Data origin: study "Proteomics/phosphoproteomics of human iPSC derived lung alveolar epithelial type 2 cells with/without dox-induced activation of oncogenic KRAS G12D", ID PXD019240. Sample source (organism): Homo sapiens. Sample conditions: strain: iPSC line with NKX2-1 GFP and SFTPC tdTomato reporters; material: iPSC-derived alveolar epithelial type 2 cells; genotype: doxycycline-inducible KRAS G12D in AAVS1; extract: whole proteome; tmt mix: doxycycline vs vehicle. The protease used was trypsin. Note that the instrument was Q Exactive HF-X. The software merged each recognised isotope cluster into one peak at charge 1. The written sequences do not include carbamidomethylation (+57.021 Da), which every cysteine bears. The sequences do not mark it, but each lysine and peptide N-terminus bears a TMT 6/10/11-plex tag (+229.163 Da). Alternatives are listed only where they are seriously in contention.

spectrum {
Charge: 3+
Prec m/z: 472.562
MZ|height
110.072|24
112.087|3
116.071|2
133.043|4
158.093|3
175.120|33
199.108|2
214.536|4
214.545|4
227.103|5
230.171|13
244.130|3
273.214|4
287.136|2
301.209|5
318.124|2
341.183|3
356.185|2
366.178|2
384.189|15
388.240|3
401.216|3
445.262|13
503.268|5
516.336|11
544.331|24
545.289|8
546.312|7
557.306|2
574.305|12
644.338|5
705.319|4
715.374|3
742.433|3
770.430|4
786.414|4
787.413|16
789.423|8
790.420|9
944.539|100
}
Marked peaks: 175.120 is y1 | 545.289 is y4 | 705.319 is y5 | 503.268 is b3 | 574.305 is b4 | 356.185 is b5^2 | 158.093 is y1-NH3 | 318.124 is y2-NH3 | 546.312 is a4 | 110.072 is immonium H | 112.087 is immonium R-NH3 | 133.043 is immonium C(cam) | 230.171 is cleaved tag
Candidate: ESGAHCPLCR
Reliability: 99%
Other contenders: n/a
Mods: only the fixed ones; Chemical formula: C54[13C]4H95N18[15N]O18S2; Calculated monoisotopic mass: 1414.6648 Da; Bond coverage: 5 of 9; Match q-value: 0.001; Stretches of unproven order: E1-G3, P7-C9